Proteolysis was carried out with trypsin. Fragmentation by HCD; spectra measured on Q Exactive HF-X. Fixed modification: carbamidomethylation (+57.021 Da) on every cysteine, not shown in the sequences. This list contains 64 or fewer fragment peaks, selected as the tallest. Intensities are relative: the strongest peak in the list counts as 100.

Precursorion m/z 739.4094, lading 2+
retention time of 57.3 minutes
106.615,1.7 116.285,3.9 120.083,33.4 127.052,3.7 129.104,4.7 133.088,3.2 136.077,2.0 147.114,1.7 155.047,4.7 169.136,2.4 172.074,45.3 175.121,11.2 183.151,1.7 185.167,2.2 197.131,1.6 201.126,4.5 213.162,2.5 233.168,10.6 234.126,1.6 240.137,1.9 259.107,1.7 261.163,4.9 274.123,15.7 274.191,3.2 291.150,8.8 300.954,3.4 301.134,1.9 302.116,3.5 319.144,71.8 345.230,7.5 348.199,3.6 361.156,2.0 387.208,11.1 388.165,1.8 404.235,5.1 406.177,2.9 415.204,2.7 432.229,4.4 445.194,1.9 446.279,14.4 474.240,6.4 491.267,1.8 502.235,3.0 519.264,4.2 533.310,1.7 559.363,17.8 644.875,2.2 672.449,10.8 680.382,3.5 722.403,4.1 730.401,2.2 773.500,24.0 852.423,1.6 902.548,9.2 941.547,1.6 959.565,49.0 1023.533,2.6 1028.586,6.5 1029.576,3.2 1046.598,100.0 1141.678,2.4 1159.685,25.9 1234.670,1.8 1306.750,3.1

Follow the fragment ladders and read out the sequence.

Taking the precursor at m/z 739.4094 with its charge of 2+, we get a neutral mass of 1476.804 Da.

y ladder, starting at 19.018 for water plus a proton, read from the C-terminus:
y1 175.121: +156.103 = R
y2 274.191: +99.070 = V
y3 345.230: +71.039 = A
y4 446.279: +101.049 = T
y5 559.363: +113.084 = L/I
y6 672.449: +113.086 = L/I
y7 773.500: +101.051 = T
y8 902.548: +129.048 = E
y9 959.565: +57.017 = G
y10 1046.598: +87.033 = S
y11 1159.685: +113.087 = L/I
y12 1306.750: +147.065 = F
Going from the last y ion to the whole peptide (MH+): 171.06 = a gap that fits G + N (order open)

Stepping through the b ions from the N-terminus, beginning from a proton (1.007):
b2 172.074: +171.067 = a gap that fits G + N (order open)
b3 319.144: +147.070 = F
b4 432.229: +113.085 = L/I
b5 519.264: +87.035 = S

Reading, N- to C-terminus: (171.067 Da)FLSGETLLTAVR (unresolved stretches are given as masses). L is written for L/I.

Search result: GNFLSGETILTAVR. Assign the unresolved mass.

Gap 171.067 -> GN (171.064)
Its calculated mass is 1476.794 Da, and the precursor gives 1476.804.

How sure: strong, 90%
Matched peaks: immonium F at 120.083; b(2)-NH3+ at 155.047; b(2)+ at 172.074; y(1)+ at 175.121; internal-LS at 201.126; internal-FL-CO at 233.168; internal-FL at 261.163; y(2)+ at 274.191; a(3)+ at 291.150; b(3)-H2O+ at 301.134; b(3)-NH3+ at 302.116; b(3)+ at 319.144; y(3)+ at 345.230; internal-FLS at 348.199; a(4)+ at 404.235; b(4)-NH3+ at 415.204; b(4)+ at 432.229; y(4)+ at 446.279; a(5)+ at 491.267; b(5)-NH3+ at 502.235; b(5)+ at 519.264; y(5)+ at 559.363; y(12)-H2O++ at 644.875; y(6)+ at 672.449; y(7)+ at 773.500; y(8)+ at 902.548; y(9)-H2O+ at 941.547; y(9)+ at 959.565; y(10)-H2O+ at 1028.586; y(10)-NH3+ at 1029.576; y(10)+ at 1046.598; y(11)-H2O+ at 1141.678; y(11)+ at 1159.685; y(12)+ at 1306.750